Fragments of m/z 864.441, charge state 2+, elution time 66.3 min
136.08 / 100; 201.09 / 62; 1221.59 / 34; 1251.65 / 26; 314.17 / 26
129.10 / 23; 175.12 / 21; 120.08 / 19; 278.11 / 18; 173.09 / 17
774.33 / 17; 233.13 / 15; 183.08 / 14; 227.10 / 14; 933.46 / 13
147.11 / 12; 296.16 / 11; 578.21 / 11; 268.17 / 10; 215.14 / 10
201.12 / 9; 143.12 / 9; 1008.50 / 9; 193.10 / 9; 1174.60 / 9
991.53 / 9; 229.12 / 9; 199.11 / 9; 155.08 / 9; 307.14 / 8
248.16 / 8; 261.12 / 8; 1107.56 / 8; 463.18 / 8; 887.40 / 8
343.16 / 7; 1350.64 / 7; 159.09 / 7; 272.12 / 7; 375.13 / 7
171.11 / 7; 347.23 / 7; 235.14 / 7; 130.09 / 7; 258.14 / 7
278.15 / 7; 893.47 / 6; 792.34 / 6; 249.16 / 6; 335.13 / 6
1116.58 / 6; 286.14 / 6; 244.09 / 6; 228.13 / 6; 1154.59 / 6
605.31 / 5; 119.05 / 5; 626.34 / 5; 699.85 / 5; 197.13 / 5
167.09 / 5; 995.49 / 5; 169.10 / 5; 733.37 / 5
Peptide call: EALYPYSDDLTIVTK
Conf.: almost certain, 99%
Mods: none
Monoisotopic mass: 1726.8665 Da
Explained intensity: 44%
Bond coverage: 8 of 14
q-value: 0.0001
Protein's organism: Escherichia coli
Observed mass: 1726.867 Da
Stretches of unproven order: E1-A2, S7-I12
Annotation:
136.08 / 100 = imm Y; 201.09 / 62 = b2; 1221.59 / 34 = none; 1251.65 / 26 = y11; 314.17 / 26 = b3
129.10 / 23 = y1-18; 175.12 / 21 = none; 120.08 / 19 = none; 278.11 / 18 = none; 173.09 / 17 = a2
774.33 / 17 = none; 233.13 / 15 = none; 183.08 / 14 = b2-18; 227.10 / 14 = none; 933.46 / 13 = none
147.11 / 12 = y1; 296.16 / 11 = b3-18; 578.21 / 11 = int. PYSDD; 268.17 / 10 = none; 215.14 / 10 = none
201.12 / 9 = none; 143.12 / 9 = none; 1008.50 / 9 = none; 193.10 / 9 = none; 1174.60 / 9 = none
991.53 / 9 = y9; 229.12 / 9 = none; 199.11 / 9 = none; 155.08 / 9 = none; 307.14 / 8 = none
248.16 / 8 = y2; 261.12 / 8 = none; 1107.56 / 8 = none; 463.18 / 8 = int. PYSD; 887.40 / 8 = none
343.16 / 7 = none; 1350.64 / 7 = none; 159.09 / 7 = none; 272.12 / 7 = none; 375.13 / 7 = none
171.11 / 7 = none; 347.23 / 7 = y3; 235.14 / 7 = none; 130.09 / 7 = y1-17; 258.14 / 7 = none
278.15 / 7 = none; 893.47 / 6 = none; 792.34 / 6 = none; 249.16 / 6 = none; 335.13 / 6 = none
1116.58 / 6 = none; 286.14 / 6 = none; 244.09 / 6 = none; 228.13 / 6 = none; 1154.59 / 6 = y10
605.31 / 5 = none; 119.05 / 5 = none; 626.34 / 5 = none; 699.85 / 5 = none; 197.13 / 5 = none
167.09 / 5 = none; 995.49 / 5 = none; 169.10 / 5 = none; 733.37 / 5 = none

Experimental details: The sample was obtained from Escherichia coli. The digesting enzyme was trypsin. Fragmentation: HCD; instrument: Q Exactive.